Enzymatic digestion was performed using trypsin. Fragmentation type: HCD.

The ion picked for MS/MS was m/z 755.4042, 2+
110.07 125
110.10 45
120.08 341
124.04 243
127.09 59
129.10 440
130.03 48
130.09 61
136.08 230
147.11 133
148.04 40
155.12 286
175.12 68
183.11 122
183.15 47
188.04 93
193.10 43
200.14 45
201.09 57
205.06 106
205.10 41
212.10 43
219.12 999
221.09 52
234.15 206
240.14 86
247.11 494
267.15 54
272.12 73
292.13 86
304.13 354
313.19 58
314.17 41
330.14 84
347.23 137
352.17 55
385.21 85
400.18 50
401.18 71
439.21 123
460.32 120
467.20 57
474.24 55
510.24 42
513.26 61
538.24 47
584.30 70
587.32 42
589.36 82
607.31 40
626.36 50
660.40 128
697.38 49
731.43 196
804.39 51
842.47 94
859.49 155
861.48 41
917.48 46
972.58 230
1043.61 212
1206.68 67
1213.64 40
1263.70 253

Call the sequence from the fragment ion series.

Precursor m/z = 755.4042, charge = 2+, neutral mass = 1508.794 Da.

y fragments, read from the C-terminus, starting with one water and one proton (19.018):
y1 147.11: +128.09 = K
y2 234.15: +87.04 = S
y3 347.23: +113.08 = L/I
y4 460.32: +113.09 = L/I
y5 589.36: +129.04 = E
y6 660.40: +71.04 = A
y7 731.43: +71.03 = A
y8 859.49: +128.06 = Q
y9 972.58: +113.09 = L/I
y10 1043.61: +71.03 = A
y11 1206.68: +163.07 = Y
y12 1263.70: +57.02 = G
What is left from the last y ion to MH+: 246.10 = a mass that would fit M(+15.99) + V

The b ladder begins at 1.007 (a proton) and is read from the N-terminus:
b2 247.11: +246.10 = a mass that would fit M(+15.99) + V
b3 304.13: +57.02 = G
b4 467.20: +163.07 = Y
b5 538.24: +71.04 = A

From these steps alone: (246.10 Da)GYALQAAELLSK. L = Leu or Ile.

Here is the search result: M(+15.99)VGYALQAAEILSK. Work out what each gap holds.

M(+15.99)V weighs 246.104, for the gap of 246.10.
Calculated mass 1508.791 Da; observed 1508.794 Da.

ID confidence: firm
Assignments:
| m/z | ion |
|---|---|
| 129.10 | y1-H2O |
| 130.09 | y1-NH3 |
| 136.08 | imm. Y |
| 147.11 | y1 |
| 183.11 | b2-CH4SO |
| 193.10 | int. GY-CO |
| 201.09 | int. AE |
| 219.12 | a2 |
| 221.09 | int. GY |
| 234.15 | y2 |
| 240.14 | b3-CH4SO |
| 247.11 | b2 |
| 272.12 | int. AAE |
| 292.13 | int. GYA |
| 304.13 | b3 |
| 313.19 | int. ALQ |
| 314.17 | int. AEI |
| 347.23 | y3 |
| 385.21 | int. AAEI |
| 400.18 | int. QAAE |
| 439.21 | a4 |
| 460.32 | y4 |
| 467.20 | b4 |
| 474.24 | b5-CH4SO |
| 510.24 | a5 |
| 538.24 | b5 |
| 589.36 | y5 |
| 660.40 | y6 |
| 731.43 | y7 |
| 842.47 | y8-NH3 |
| 859.49 | y8 |
| 972.58 | y9 |
| 1043.61 | y10 |
| 1206.68 | y11 |
| 1263.70 | y12 |